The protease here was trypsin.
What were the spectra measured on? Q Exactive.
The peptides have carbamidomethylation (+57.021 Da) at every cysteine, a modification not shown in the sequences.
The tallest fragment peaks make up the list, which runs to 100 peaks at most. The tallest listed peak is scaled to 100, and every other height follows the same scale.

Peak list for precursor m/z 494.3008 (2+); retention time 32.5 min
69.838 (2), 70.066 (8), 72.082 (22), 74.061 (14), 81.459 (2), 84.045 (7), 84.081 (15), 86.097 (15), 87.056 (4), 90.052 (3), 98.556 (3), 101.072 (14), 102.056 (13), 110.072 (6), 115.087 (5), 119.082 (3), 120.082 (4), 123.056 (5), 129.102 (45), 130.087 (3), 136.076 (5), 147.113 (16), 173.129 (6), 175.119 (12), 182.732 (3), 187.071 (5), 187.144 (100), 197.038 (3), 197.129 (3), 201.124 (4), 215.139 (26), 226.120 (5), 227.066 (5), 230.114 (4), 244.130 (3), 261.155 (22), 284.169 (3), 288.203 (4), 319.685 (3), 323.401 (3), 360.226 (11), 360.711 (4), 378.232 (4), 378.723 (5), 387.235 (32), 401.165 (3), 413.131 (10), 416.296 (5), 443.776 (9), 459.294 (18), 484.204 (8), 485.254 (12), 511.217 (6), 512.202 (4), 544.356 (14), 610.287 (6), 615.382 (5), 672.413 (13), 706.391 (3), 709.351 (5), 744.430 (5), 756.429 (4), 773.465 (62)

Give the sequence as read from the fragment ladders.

Converting the precursor at m/z 494.3008 (2+) to neutral mass gives 986.587 Da.

Start at 19.018 (water plus a proton) and follow the y series from the C-terminus:
y1 175.119: +156.101 = R
y2 288.203: +113.084 = L/I
y3 416.296: +128.093 = K
y4 544.356: +128.060 = Q
y5 672.413: +128.057 = Q
y6 773.465: +101.052 = T
Last y -> MH+ (whole peptide): 214.13 = perhaps L/I + T (order unknown)

Reading, N- to C-terminus: [214.13]TQQKLR (unresolved stretches are given as masses). L is written for L/I.

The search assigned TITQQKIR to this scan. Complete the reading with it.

TI weighs 214.132, for the gap of 214.13.
The whole peptide comes to 986.587 Da, against 986.587 measured.

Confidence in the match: 0.99
Fragment matches: {"74.061": "a1+", "84.045": "Imm-Q-NH3", "84.081": "Imm-K-NH3", "86.097": "Imm-L/I", "101.072": "Imm-Q", "175.119": "y1+", "187.144": "a2+", "197.129": "b2-H2O+", "215.139": "b2+", "230.114": "int(TQ)", "288.203": "y2+", "378.232": "y6-H2O++", "378.723": "y6-NH3++", "387.235": "y6++", "416.296": "y3+", "443.776": "y7++", "544.356": "y4+", "672.413": "y5+", "756.429": "y6-NH3+", "773.465": "y6+"}